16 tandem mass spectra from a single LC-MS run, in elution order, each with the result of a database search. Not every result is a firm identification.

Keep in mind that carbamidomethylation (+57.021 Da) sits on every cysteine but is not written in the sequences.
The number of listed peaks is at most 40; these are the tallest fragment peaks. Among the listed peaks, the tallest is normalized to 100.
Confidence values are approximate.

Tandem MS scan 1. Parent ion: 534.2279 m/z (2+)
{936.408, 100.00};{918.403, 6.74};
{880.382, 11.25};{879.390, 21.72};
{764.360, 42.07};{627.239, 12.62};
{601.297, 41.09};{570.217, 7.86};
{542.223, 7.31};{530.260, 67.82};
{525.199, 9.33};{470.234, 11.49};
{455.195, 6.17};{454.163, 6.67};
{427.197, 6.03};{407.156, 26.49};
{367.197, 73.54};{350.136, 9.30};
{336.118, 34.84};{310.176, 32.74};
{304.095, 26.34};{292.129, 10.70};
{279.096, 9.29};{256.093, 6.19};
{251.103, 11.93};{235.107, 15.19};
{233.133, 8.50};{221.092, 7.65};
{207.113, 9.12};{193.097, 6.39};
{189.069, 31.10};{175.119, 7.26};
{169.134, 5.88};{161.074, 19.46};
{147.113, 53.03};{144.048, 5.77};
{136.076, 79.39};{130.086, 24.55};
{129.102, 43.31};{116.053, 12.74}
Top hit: MGDYAYGYK, almost certain
Modifications: none; Theoretical neutral mass: 1066.4430 Da; Matched intensity: 87%; Protein match: Beta-lactamase (ampC, Q1LMH1)
Labelled peaks: 936.408 = y8; 136.076 = immonium Y; 367.197 = y3; 530.260 = y4; 147.113 = y1; 129.102 = y1-H2O; 764.360 = y6; 601.297 = y5; 336.118 = int GDY; 310.176 = y2; 189.069 = b2; 407.156 = int GDYA; 304.095 = b3; 130.086 = y1-NH3; 879.390 = y7; 161.074 = a2; 235.107 = int YA; 251.103 = int DY-CO; 292.129 = int AYG; 350.136 = int DYA; 279.096 = int DY; 207.113 = int YA-CO; 221.092 = int YG; 918.403 = y8-H2O; 193.097 = int YG-CO; 455.195 = int YAYG

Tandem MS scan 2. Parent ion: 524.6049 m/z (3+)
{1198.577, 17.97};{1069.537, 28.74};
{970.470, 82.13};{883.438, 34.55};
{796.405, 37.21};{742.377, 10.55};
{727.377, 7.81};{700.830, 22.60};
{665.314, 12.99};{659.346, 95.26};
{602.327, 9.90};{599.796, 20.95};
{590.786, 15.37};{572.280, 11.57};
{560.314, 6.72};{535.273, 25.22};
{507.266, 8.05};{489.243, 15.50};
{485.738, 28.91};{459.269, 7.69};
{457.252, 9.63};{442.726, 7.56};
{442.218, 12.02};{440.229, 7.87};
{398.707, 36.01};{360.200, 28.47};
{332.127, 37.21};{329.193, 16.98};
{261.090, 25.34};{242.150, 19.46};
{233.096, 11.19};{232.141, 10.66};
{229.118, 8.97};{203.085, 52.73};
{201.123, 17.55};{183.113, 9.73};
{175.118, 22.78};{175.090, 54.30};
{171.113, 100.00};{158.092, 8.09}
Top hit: ANHLAYVGDATVGQR, highly likely
Modifications: none; Theoretical neutral mass: 1570.7852 Da; Matched intensity: 9%; Protein match: Bifunctional protein GlmU (glmU, Q1LS04)
Labelled peaks: 360.200 = y3; 175.118 = y1; 158.092 = a2; 507.266 = b5; 459.269 = y4; 442.726 = y9-H2O^2; 560.314 = y5

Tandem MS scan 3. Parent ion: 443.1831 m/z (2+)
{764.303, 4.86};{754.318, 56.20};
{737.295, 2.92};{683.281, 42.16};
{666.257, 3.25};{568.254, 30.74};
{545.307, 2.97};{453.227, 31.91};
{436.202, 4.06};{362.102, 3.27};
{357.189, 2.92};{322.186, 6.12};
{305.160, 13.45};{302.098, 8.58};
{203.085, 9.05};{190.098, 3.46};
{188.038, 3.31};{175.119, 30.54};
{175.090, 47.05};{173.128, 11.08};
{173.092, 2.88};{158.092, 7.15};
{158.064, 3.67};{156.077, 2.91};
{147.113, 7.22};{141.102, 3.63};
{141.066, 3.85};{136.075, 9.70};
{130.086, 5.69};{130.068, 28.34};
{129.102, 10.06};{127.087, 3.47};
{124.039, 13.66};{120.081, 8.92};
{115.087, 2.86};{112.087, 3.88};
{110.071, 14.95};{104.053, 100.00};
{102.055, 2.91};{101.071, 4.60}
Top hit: MADDMFR, almost certain
Modifications: none; Theoretical neutral mass: 884.3521 Da; Matched intensity: 73%; Protein match: N5-carboxyaminoimidazole ribonucleotide mutase (purE, Q1LR35)
Labelled peaks: 104.053 = immonium M; 754.318 = y6; 175.090 = a2; 683.281 = y5; 453.227 = y3; 568.254 = y4; 175.119 = y1; 305.160 = y2-NH3; 203.085 = b2; 120.081 = immonium F; 302.098 = int ADD; 158.092 = y1-NH3; 322.186 = y2; 436.202 = y3-NH3; 112.087 = immonium R-NH3; 362.102 = int DDM; 666.257 = y5-NH3; 737.295 = y6-NH3

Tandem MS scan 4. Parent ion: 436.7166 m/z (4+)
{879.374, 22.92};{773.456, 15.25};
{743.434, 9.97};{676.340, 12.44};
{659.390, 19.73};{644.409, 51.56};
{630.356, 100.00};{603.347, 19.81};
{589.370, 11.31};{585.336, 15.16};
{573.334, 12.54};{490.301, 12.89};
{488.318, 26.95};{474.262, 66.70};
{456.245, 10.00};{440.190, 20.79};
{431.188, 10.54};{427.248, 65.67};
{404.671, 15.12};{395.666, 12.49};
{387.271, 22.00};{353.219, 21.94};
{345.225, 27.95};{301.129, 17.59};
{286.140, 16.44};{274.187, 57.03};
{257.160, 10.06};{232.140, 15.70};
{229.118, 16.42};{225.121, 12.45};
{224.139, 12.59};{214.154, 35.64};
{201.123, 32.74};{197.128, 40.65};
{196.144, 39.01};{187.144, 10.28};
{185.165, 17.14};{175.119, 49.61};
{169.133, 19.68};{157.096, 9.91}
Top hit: YHPHGDTAVYDTIVR, almost certain
Modifications: none; Theoretical neutral mass: 1742.8376 Da; Matched intensity: 30%; Protein match: DNA gyrase subunit A (gyrA, Q1LQH7)
Labelled peaks: 274.187 = y2; 175.119 = y1; 488.318 = y4; 879.374 = b8; 387.271 = y3; 440.190 = b8^2; 603.347 = y5; 301.129 = b2; 585.336 = y5-H2O; 404.671 = b7^2; 395.666 = b7-H2O^2; 431.188 = b8-H2O^2; 257.160 = y2-NH3

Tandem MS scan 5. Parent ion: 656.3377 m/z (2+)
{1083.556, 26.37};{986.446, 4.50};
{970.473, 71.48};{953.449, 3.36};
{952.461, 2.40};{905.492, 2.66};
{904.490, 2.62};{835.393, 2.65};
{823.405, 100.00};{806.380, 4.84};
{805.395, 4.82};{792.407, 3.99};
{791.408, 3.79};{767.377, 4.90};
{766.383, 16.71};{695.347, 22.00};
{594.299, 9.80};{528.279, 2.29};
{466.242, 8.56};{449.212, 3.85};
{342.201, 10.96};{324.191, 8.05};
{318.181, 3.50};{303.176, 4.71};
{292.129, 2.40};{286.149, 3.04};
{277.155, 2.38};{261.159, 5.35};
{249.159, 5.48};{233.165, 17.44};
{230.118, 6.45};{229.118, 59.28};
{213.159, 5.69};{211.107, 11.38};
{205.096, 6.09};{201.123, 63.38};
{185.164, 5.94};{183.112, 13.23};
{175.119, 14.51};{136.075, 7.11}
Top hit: EVLFGATQYQR, almost certain
Modifications: none; Theoretical neutral mass: 1310.6619 Da; Matched intensity: 91%; Protein match: Glutathione S-transferase (gstI, Q1LPS3)
Labelled peaks: 823.405 = y7; 970.473 = y8; 201.123 = a2; 229.118 = b2; 1083.556 = y9; 695.347 = y5; 233.165 = int LF-CO; 766.383 = y6; 175.119 = y1; 211.107 = b2-H2O; 342.201 = b3; 594.299 = y4; 466.242 = y3; 324.191 = b3-H2O; 136.075 = immonium Y; 205.096 = int FG; 185.164 = int VL-CO; 213.159 = int VL; 261.159 = int LF; 806.380 = y7-NH3; 805.395 = y7-H2O; 303.176 = y2; 449.212 = y3-NH3; 318.181 = int LFG; 953.449 = y8-NH3; 286.149 = y2-NH3; 952.461 = y8-H2O; 292.129 = int QY; 528.279 = b5-H2O

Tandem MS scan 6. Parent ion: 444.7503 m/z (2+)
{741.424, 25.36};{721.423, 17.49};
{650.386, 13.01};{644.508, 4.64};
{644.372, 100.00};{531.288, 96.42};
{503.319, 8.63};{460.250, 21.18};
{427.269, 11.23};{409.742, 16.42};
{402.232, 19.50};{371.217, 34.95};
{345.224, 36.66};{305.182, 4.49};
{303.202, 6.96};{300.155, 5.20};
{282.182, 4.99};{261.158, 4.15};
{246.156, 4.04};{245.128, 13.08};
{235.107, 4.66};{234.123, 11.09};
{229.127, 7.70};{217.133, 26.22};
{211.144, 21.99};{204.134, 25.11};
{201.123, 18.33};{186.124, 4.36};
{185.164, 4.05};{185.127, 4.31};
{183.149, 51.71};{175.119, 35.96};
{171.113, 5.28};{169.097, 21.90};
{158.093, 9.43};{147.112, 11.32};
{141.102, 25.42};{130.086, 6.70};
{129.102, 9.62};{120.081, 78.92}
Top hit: FPLADVAR, almost certain
Modifications: none; Theoretical neutral mass: 887.4865 Da; Matched intensity: 70%; Protein match: Quinone oxidoreductase, NADPH-dependent (qor, Q1LRZ3)
Labelled peaks: 644.372 = y6; 531.288 = y5; 120.081 = immonium F; 183.149 = int PL-CO; 345.224 = y3; 175.119 = y1; 371.217 = y7^2; 217.133 = a2; 741.424 = y7; 211.144 = int PL; 460.250 = y4; 245.128 = b2; 158.093 = y1-NH3; 229.127 = y2-NH3; 171.113 = int VA; 300.155 = int LAD; 282.182 = int PLA; 185.127 = int LA; 246.156 = y2
Likely also present: APAFSLVGK, charge 2, m/z 445.26; its peaks: 147.112 = y1; 169.097 = b2; 204.134 = y2; 303.202 = y3; 503.319 = y5; 650.386 = y6; 721.423 = y7

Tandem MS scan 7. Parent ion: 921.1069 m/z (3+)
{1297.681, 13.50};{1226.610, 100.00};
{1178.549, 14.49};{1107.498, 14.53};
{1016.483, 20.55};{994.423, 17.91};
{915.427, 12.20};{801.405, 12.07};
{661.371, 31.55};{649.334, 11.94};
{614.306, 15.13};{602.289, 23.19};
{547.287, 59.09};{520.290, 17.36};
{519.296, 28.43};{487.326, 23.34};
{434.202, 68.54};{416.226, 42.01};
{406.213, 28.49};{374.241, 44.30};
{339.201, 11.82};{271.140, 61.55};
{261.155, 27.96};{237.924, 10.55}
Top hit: MIHSM[Oxidation]TGYGLATGQAPLTNAQGEPSGR, about even; or M[Oxidation]IHSMTGYGLATGQAPLTNAQGEPSGR, about even
Same sequence; the site is what is uncertain.
Protein match: Uncharacterized stress-induced protein (Rmet_0855, Q1LQ35)
Labelled peaks for the first candidate: 1226.610 = y12; 416.226 = y4; 602.289 = y6; 1016.483 = y10; 994.423 = b9; 1107.498 = b10; 1178.549 = b11; 915.427 = y9; 649.334 = y13^2

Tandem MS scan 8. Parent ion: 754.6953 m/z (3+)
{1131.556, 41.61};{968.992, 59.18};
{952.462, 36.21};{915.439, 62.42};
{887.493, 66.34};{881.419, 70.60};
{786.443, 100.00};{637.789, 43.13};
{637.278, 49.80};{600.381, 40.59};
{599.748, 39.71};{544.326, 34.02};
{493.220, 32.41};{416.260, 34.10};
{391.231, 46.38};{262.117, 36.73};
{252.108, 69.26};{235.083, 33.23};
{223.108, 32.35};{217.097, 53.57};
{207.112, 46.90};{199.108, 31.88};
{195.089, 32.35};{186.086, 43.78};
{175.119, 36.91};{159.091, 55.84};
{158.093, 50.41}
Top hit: FNPPKADM[Oxidation]VDDETGEALIQR, highly likely
Modifications: oxidation on M8; Theoretical neutral mass: 2261.0634 Da; Matched intensity: 35%; Protein match: Adenylate kinase (adk, Q1LR08)
Labelled peaks: 786.443 = y7; 887.493 = y8; 158.093 = y1-NH3; 1131.556 = y10; 600.381 = y5; 175.119 = y1; 262.117 = b2; 952.462 = y17^2; 416.260 = y3

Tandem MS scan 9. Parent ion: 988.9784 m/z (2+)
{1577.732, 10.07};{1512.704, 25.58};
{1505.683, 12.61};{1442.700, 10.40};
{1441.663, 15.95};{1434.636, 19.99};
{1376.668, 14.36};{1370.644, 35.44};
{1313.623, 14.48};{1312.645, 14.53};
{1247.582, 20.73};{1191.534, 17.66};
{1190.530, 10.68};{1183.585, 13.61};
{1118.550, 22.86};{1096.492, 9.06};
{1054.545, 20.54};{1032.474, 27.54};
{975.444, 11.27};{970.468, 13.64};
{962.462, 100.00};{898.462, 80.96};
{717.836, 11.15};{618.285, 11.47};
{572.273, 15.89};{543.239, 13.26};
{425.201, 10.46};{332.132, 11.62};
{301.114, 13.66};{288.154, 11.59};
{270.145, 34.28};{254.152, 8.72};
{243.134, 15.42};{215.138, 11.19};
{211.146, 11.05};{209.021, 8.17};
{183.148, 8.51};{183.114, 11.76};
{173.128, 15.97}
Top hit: LSSIAEEEGVPEATEM[Oxidation]IR, highly likely
Modifications: oxidation on M16; Theoretical neutral mass: 1975.9408 Da; Matched intensity: 45%; Protein match: DNA protection during starvation or oxydative stress transcription regulator protein Metalloregulation DNA-binding stress protein (dpsA, Q1LJ63)
Labelled peaks: 962.462 = y8; 898.462 = y8-CH4SO; 270.145 = b3-H2O; 1118.550 = y10; 1247.582 = y11; 173.128 = a2; 1312.645 = b13; 1505.683 = y13; 183.114 = b2-H2O; 288.154 = b3; 254.152 = int GVP
Likely also present: LEDNAPM[Oxidation]SAGGFAQFYDK, charge 2, m/z 988.94; its peaks: 243.134 = b2; 425.201 = y3; 543.239 = b5; 572.273 = y4; 1032.474 = y9; 1434.636 = y13

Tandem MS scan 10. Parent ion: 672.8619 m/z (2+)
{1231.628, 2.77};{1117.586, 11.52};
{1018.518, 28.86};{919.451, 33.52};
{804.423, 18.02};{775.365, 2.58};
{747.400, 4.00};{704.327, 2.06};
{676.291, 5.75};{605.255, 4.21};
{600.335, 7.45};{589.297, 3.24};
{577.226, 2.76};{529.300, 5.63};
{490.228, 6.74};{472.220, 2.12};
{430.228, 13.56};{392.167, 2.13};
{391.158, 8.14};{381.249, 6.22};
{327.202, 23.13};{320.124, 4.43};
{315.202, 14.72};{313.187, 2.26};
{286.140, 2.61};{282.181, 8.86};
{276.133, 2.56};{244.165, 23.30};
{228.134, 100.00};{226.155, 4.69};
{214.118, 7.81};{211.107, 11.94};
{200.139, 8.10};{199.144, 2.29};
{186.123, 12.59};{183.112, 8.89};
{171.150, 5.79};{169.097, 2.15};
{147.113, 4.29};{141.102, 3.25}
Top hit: INVVDGFAVDAPK, almost certain
Modifications: none; Theoretical neutral mass: 1343.7085 Da; Matched intensity: 87%; Protein match: Large ribosomal subunit protein uL4 (rplD, Q1LI38)
Labelled peaks: 228.134 = b2; 919.451 = y9; 1018.518 = y10; 244.165 = y2; 327.202 = b3; 804.423 = y8; 315.202 = y3; 430.228 = y4; 186.123 = int NV-CO; 211.107 = b2-NH3; 1117.586 = y11; 391.158 = int DGFA; 200.139 = a2; 214.118 = int NV; 600.335 = y6; 171.150 = int VV-CO; 529.300 = y5; 226.155 = y2-H2O; 320.124 = int DGF; 147.113 = y1; 747.400 = y7; 141.102 = int AP-CO; 1231.628 = y12; 286.140 = int AVD; 276.133 = int GFA; 199.144 = int VV; 313.187 = int NVV; 169.097 = int AP

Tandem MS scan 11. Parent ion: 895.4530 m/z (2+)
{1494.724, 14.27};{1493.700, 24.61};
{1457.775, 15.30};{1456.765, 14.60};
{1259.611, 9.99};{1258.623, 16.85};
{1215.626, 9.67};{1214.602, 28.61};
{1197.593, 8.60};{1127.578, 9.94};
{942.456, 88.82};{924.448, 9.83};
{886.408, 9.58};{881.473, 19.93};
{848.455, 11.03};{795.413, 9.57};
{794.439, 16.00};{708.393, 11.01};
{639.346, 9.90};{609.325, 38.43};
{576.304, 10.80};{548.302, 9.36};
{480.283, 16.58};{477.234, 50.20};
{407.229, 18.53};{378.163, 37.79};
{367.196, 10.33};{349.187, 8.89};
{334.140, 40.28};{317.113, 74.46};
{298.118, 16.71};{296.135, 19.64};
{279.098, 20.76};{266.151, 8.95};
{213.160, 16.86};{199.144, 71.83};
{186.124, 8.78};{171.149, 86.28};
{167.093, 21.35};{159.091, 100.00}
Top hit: VVYDVSGKPPATIEWE, highly likely
Modifications: none; Theoretical neutral mass: 1788.8934 Da; Matched intensity: 67%; Protein match: GMP synthase [glutamine-hydrolyzing] (guaA, Q1LND0)
Labelled peaks: 159.091 = immonium W; 942.456 = y8; 171.149 = a2; 199.144 = b2; 477.234 = b4; 334.140 = y2; 609.325 = int PPATIE; 378.163 = int VYD; 1214.602 = y11; 279.098 = int YD; 480.283 = int PPATI; 1457.775 = b14 isotope; 1456.765 = b14; 848.455 = b8; 576.304 = b5; 367.196 = int PPAT; 1127.578 = y10; 924.448 = y8-H2O; 548.302 = b11-H2O^2; 266.151 = int PPA; 186.124 = int GK

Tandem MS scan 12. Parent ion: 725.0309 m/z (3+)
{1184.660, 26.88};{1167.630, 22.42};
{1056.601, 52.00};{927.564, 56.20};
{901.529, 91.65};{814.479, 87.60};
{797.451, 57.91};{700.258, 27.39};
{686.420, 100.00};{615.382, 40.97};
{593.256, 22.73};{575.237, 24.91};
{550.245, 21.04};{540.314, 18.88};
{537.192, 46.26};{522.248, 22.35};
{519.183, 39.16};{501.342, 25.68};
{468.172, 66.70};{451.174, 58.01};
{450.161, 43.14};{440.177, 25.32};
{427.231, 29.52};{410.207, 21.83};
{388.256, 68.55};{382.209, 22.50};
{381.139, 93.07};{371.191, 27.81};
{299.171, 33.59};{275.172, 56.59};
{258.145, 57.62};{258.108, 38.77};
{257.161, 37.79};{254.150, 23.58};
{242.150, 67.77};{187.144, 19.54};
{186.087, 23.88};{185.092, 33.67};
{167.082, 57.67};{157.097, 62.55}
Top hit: [Gln->pyro-Glu]-QGDPSSYGTIQELQANIIQK, almost certain
Modifications: cyclisation to pyroglutamate on the N-terminus; Theoretical neutral mass: 2172.0699 Da; Matched intensity: 79%; Protein match: Carboxymethylenebutenolidase (Dienelactone hydrolase) (Rmet_2622, Q1LK27)
Labelled peaks: 686.420 = y6; 381.139 = b4; 814.479 = y7; 388.256 = y3; 242.150 = int IQ; 468.172 = b5; 157.097 = int PS-CO; 797.451 = y7-NH3; 167.082 = int PS-H2O; 258.145 = y2-NH3; 275.172 = y2; 927.564 = y8; 1056.601 = y9; 537.192 = b6-H2O; 450.161 = b5-H2O; 615.382 = y5; 258.108 = int QE; 257.161 = y2-H2O; 185.092 = int PS; 299.171 = int ANI; 427.231 = int LQAN; 371.191 = int IQE; 700.258 = b7-H2O; 1184.660 = y10; 501.342 = y4; 440.177 = a5; 186.087 = int AN; 593.256 = int PSSYGT; 1167.630 = y10-NH3

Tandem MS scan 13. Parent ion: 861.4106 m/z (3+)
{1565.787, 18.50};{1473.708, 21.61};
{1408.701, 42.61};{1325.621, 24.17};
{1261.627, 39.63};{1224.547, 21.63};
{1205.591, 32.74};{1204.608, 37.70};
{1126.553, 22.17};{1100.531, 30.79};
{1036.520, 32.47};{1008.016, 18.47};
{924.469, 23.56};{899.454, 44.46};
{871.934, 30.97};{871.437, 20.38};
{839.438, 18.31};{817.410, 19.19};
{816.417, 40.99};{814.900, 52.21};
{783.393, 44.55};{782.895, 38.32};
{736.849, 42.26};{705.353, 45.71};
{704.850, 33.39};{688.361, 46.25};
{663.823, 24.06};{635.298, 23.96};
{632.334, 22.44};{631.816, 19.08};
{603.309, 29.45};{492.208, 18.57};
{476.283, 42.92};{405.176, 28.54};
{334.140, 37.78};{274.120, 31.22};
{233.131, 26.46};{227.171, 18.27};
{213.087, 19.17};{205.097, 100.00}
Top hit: GFEAYSWIGVFGPAHM[Oxidation]QPDTVTR, almost certain
Modifications: oxidation on M16; Theoretical neutral mass: 2581.2060 Da; Matched intensity: 66%; Protein match: Extra-cytoplasmic Solute Receptor (bug, Q1LJB2)
Labelled peaks: 205.097 = b2; 814.900 = y15^2; 688.361 = y6; 705.353 = y13-CH4SO^2 isotope; 783.393 = y15-CH4SO^2 isotope; 899.454 = y8-CH4SO; 476.283 = y4; 1408.701 = y13-CH4SO; 736.849 = y13^2; 816.417 = y7; 1261.627 = y12-CH4SO; 782.895 = y15-CH4SO^2; 334.140 = b3; 1204.608 = y11-CH4SO; 704.850 = y13-CH4SO^2; 1036.520 = y9-CH4SO; 871.934 = y16^2 isotope; 405.176 = b4; 1325.621 = y12; 871.437 = y16^2; 839.438 = y16-CH4SO^2

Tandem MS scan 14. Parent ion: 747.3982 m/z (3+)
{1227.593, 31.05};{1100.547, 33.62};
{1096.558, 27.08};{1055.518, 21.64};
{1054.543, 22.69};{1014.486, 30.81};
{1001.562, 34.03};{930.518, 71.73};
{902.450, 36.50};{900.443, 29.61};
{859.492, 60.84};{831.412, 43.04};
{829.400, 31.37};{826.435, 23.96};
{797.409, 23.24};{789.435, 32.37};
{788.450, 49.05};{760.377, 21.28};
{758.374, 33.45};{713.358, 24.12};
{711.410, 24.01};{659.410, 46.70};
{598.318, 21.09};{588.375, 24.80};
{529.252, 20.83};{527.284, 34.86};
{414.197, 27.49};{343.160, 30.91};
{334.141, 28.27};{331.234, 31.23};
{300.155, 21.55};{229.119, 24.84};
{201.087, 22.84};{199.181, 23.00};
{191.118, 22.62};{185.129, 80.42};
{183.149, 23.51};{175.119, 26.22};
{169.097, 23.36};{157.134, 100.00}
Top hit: AIADGVALDLDNAAAAEASAVALK, almost certain
Modifications: none; Theoretical neutral mass: 2239.1696 Da; Matched intensity: 56%; Protein match: DNA gyrase subunit B (gyrB, Q1LSI7)
Labelled peaks: 157.134 = a2; 185.129 = b2; 930.518 = y10; 859.492 = y9; 788.450 = y8; 659.410 = y7; 527.284 = b6; 1001.562 = y11; 331.234 = y3; 343.160 = int LDN; 414.197 = int LDNA; 229.119 = int LD; 588.375 = y6; 711.410 = b8; 826.435 = b9; 201.087 = int AE; 1054.543 = b11; 300.155 = int IAD; 598.318 = b7
Likely also present: KDVPLDEIEGMLAANNQWAK, charge 3, m/z 748.04; its peaks: 760.377 = y6; 797.409 = b7; 831.412 = y7; 902.450 = y8; 1096.558 = b10; 1227.593 = b11

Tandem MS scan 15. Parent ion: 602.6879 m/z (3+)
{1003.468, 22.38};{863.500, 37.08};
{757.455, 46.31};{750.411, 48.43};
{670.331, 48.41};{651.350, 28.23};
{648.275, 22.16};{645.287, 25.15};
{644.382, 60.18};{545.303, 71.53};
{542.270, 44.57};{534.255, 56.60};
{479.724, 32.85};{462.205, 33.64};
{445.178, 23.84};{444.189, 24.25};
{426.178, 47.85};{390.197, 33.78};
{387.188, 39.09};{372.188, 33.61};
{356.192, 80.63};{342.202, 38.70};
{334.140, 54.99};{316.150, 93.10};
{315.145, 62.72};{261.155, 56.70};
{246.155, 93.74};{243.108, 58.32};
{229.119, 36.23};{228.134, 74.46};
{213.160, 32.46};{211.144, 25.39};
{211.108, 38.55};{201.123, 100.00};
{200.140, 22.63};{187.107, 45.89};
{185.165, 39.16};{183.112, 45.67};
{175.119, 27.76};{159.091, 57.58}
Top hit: AGTPLLPAGTAVLVALDAR, highly likely
Modifications: none; Theoretical neutral mass: 1805.0411 Da; Matched intensity: 13%; Protein match: O-Sialoglycoprotein endopeptidase (yeaZ, Q1LNJ8)
Labelled peaks: 246.155 = y2; 545.303 = y5; 757.455 = y7; 175.119 = y1

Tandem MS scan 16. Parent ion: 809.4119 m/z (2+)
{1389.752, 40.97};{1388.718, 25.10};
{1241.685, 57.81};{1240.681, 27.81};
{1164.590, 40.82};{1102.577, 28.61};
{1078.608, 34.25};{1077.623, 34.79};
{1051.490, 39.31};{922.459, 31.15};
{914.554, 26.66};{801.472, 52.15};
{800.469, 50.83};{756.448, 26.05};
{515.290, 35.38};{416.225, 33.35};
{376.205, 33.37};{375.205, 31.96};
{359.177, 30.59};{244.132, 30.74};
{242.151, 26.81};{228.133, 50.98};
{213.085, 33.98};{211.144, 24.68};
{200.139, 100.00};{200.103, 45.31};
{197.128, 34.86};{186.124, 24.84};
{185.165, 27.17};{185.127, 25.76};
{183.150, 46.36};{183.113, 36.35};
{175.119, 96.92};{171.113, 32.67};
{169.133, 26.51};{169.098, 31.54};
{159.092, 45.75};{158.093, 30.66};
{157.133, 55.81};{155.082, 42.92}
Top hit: DGPALLEFAISDVDR, highly likely
Modifications: none; Theoretical neutral mass: 1616.8046 Da; Matched intensity: 15%; Protein match: Ribosome maturation factor RimP (rimP, Q1LLR4)
Labelled peaks: 175.119 = y1; 1164.590 = y10; 1051.490 = y9; 922.459 = y8; 158.093 = y1-NH3

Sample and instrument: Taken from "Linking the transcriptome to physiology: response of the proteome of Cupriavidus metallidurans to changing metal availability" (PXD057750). Organism of origin: Cupriavidus metallidurans CH34. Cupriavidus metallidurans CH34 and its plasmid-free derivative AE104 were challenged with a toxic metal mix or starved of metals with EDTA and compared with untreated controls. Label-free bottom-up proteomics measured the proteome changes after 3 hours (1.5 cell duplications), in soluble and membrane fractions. Sample details: medium: Tris-buffered mineral salt medium with sodium gluconate. The proteins were cleaved with trypsin. Setup: Orbitrap Exploris 480, HCD.